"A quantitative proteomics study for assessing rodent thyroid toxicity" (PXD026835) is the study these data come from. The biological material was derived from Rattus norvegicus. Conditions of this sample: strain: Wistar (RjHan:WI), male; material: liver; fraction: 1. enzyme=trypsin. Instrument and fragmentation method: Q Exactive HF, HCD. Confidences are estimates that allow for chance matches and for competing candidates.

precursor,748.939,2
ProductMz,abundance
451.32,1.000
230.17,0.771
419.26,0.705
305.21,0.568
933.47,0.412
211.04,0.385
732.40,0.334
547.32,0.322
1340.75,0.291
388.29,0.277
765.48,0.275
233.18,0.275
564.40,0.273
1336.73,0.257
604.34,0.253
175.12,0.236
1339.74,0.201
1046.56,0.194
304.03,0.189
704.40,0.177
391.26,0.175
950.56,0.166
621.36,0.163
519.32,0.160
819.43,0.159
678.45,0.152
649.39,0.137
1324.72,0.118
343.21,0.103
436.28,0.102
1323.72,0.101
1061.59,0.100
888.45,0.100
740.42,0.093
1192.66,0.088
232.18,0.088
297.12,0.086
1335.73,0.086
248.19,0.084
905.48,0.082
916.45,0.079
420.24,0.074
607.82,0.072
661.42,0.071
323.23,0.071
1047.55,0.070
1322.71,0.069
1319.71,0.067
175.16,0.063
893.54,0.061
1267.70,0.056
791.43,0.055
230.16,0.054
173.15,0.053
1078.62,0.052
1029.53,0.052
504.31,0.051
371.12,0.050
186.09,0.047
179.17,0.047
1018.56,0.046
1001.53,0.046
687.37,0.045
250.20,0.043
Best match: (+304.21)-NQGQSNLK(+304.21), probability 0.99
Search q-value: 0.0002 | Protein: Phosphoglucomutase 2 (Pgm2, F7FLB2) | Location: 394-401 | Species: Rattus norvegicus | Residues whose order the peaks leave open: none
Identified fragments: 451.32 y1, 419.26 b1, 305.21 cleaved tag, 933.47 b6, 732.40 b4, 547.32 b2, 765.48 y4, 564.40 y2, 604.34 b3, 1046.56 b7, 704.40 a4, 391.26 a1, 950.56 y6, 519.32 a2, 819.43 b5, 678.45 y3, 1061.59 y7-NH3, 740.42 precursor-NH3²⁺, 905.48 a6, 916.45 b6-NH3, 661.42 y3-NH3, 893.54 y5, 791.43 a5, 1078.62 y7, 1029.53 b7-NH3, 186.09 QG internal, 1018.56 a7